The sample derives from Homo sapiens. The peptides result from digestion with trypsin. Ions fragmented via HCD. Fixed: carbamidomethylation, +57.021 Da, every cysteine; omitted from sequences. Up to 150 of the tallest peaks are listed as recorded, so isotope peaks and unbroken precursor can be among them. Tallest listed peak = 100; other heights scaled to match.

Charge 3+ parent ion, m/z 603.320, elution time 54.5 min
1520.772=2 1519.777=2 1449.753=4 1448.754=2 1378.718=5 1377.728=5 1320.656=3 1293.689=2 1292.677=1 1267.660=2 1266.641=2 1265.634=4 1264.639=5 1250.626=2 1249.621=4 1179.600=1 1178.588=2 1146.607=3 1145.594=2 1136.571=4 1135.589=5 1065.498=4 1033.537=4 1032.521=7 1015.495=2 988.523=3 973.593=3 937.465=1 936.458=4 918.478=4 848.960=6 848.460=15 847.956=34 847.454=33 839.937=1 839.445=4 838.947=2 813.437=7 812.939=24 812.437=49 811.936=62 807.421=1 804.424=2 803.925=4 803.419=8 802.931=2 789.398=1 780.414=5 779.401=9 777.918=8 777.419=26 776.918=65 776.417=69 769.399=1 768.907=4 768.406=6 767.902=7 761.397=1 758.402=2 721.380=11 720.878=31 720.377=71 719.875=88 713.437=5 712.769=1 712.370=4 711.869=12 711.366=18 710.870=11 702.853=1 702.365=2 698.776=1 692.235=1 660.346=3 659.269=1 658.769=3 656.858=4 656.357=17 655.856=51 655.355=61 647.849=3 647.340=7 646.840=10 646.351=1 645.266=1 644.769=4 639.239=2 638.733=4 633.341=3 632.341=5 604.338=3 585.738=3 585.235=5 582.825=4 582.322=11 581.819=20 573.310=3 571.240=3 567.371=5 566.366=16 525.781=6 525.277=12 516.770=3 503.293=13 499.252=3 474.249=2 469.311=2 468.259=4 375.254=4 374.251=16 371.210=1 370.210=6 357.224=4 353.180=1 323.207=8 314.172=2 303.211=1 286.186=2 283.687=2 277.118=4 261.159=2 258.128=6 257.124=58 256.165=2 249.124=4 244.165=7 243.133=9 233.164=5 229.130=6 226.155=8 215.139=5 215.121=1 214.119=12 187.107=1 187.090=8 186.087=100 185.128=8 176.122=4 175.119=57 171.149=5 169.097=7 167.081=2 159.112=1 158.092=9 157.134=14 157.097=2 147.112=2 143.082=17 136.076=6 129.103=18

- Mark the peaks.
  143.082 [int AA] | 157.134 [int AL-CO] | 158.092 [a2] | 175.119 [y1] | 176.122 [y1 iso1] | 185.128 [int AL] | 186.087 [b2] | 187.090 [b2 iso1] | 215.139 [int LE-CO] | 229.130 [a3] | 233.164 [int FL-CO] | 243.133 [int LE] | 249.124 [int EF-CO] | 256.165 [int AAL] | 257.124 [b3] | 258.128 [b3 iso1] | 261.159 [int FL] | 277.118 [int EF] | 286.186 [y2-NH3] | 303.211 [y2] | 314.172 [int ALE] | 357.224 [y3-NH3] | 370.210 [b4] | 371.210 [b4 iso1] | 374.251 [y3] | 375.254 [y3 iso1] | 468.259 [y7++] | 499.252 [b5] | 503.293 [y4] | 525.277 [y8++] | 525.781 [y8++ iso1] | 573.310 [y9-NH3++] | 581.819 [y9++] | 582.322 [y9++ iso1] | 582.825 [y9++ iso2] | 632.341 [y5] | 633.341 [y5 iso1] | 646.351 [y10-H2O++] | 646.840 [y10-NH3++] | 647.340 [y10-NH3++ iso1] | 655.355 [y10++] | 655.856 [y10++ iso1] | 656.357 [y10++ iso2] | 656.858 [y10++ iso3] | 710.870 [y11-H2O++] | 711.366 [y11-NH3++] | 711.869 [y11-NH3++ iso1] | 712.370 [y11-NH3++ iso2] | 719.875 [y11++] | 720.377 [y11++ iso1] | 720.878 [y11++ iso2] | 721.380 [y11++ iso3] | 761.397 [y6-H2O] | 767.902 [y12-NH3++] | 768.406 [y12-NH3++ iso1] | 768.907 [y12-NH3++ iso2] | 776.417 [y12++] | 776.918 [y12++ iso1] | 777.419 [y12++ iso2] | 777.918 [y12++ iso3] | 779.401 [y6] | 802.931 [y13-H2O++] | 803.419 [y13-NH3++] | 803.925 [y13-NH3++ iso1] | 804.424 [y13-NH3++ iso2] | 811.936 [y13++] | 812.437 [y13++ iso1] | 812.939 [y13++ iso2] | 813.437 [y13++ iso3] | 838.947 [y14-NH3++] | 847.454 [y14++] | 847.956 [y14++ iso1] | 848.460 [y14++ iso2] | 848.960 [y14++ iso3] | 918.478 [y7-NH3] | 1032.521 [y8-NH3] | 1292.677 [y10-NH3] | 1293.689 [y10-NH3 iso1]

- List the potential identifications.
  (+43.01)-AAALEFLNRFEEAKR (almost certain, 99%)

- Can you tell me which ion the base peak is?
  m/z 186.087 is b2: the first 2 residues (AA), charge 1+.

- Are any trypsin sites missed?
  n = 2; after R9 and K14.